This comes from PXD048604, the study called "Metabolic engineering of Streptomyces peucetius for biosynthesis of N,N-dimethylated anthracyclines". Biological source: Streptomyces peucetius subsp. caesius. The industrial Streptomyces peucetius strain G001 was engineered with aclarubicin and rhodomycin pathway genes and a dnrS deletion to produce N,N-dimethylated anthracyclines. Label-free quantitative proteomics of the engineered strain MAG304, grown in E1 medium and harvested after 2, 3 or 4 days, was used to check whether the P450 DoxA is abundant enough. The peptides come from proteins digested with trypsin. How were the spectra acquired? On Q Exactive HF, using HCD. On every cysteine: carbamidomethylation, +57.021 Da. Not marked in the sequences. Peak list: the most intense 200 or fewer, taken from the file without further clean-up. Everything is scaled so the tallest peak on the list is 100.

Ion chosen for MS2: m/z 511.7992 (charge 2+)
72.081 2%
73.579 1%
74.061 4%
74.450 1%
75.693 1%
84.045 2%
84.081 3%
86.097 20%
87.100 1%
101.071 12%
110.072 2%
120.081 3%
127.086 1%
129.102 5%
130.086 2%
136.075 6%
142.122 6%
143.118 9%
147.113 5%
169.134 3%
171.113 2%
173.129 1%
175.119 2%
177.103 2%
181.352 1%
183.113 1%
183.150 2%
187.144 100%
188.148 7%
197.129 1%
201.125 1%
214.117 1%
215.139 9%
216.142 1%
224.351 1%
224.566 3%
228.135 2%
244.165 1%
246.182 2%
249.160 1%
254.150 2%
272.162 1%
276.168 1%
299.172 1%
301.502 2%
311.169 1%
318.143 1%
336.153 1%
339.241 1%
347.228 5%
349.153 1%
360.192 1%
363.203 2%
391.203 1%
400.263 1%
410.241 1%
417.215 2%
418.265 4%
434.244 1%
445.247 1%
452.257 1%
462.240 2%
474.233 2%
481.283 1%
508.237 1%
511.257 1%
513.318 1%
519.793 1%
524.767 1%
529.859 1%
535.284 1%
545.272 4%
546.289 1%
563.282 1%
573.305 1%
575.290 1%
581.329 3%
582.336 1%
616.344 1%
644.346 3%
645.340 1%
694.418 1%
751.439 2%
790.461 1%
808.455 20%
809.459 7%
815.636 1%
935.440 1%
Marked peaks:
ion	m/z
a2	187.14
imm L/I	86.10
y8	808.46
b2	215.14
IG-CO internal	143.12
y8 iso1	809.46
a2 iso1	188.15
imm Y	136.08
y1	147.11
y3	347.23
y1-H2O	129.10
y4	418.27
a1	74.06
y5	581.33
imm K-NH3	84.08
imm V	72.08
y1-NH3	130.09
IGG internal	228.14
b3-H2O	254.15
IG internal	171.11
y2	246.18
y7	751.44
b4-H2O	311.17
YAT internal	336.15
b2-H2O	197.13
y6	694.42
YAT-H2O internal	318.14
y5 iso1	582.34
a3	244.17
b2 iso1	216.14
b3	272.16
TV internal	201.13
TV-CO internal	173.13
imm L/I iso1	87.10
TV-H2O internal	183.11
Best candidate: TIGGLYATVK
Match probability: 99%
Modifications: none
Intensity explained: 73%
Observed mass: 1021.584 Da
Order not fixed by the main ion series: T1-I2